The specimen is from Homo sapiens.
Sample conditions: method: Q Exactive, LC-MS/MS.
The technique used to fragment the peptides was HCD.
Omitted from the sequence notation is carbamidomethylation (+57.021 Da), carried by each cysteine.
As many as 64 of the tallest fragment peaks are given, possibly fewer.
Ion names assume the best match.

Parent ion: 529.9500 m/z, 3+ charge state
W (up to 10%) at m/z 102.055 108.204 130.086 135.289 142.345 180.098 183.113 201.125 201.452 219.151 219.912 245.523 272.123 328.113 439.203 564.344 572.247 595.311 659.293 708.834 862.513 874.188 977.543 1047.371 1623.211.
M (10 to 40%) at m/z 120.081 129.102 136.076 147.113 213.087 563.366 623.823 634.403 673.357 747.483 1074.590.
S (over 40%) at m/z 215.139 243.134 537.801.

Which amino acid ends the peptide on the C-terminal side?
K, lysine.

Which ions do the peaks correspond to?
102.06 (Imm-E); 120.08 (Imm-F); 129.10 (y1-H2O); 130.09 (y1-NH3); 147.11 (y1); 213.09 (internal-DP); 215.14 (a2); 243.13 (b2); 272.12 (internal-VGD); 328.11 (internal-DPD); 537.80 (y9²⁺); 563.37 (y4); 595.31 (y10²⁺); 623.82 (y11²⁺); 634.40 (y5); 673.36 (y12²⁺); 747.48 (y6); 862.51 (y7); 977.54 (y8); 1074.59 (y9)

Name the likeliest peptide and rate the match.
LEVGDPDDLAFLRK (confident)